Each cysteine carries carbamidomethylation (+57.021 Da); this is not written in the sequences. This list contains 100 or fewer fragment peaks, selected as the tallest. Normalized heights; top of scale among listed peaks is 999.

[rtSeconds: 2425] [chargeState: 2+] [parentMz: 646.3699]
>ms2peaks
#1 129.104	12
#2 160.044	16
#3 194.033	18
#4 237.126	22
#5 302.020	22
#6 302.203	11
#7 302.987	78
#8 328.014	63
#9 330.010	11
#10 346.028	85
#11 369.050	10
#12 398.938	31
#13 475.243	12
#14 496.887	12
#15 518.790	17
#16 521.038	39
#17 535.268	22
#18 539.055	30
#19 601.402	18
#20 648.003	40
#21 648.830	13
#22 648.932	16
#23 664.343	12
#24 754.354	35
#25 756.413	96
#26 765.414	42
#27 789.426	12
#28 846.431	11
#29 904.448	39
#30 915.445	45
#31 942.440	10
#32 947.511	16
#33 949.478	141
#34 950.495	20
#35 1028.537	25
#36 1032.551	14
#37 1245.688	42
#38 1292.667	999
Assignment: VREYLQDKLK [0.90]
PTMs: none
Formula: C58H98N16O17
Calculated monoisotopic mass: 1290.7296 Da
Precursor mass error: -3.4 ppm
Matched intensity: 4%
Taxon: Pseudomonas fluorescens
Explained peaks: b7 = 904.45 | y8++ = 518.79 | b8 = 1032.55 | b6 = 789.43

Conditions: The sample was prepared from Pseudomonas fluorescens. Proteolytic enzyme: trypsin. Spectra from TripleTOF 6600.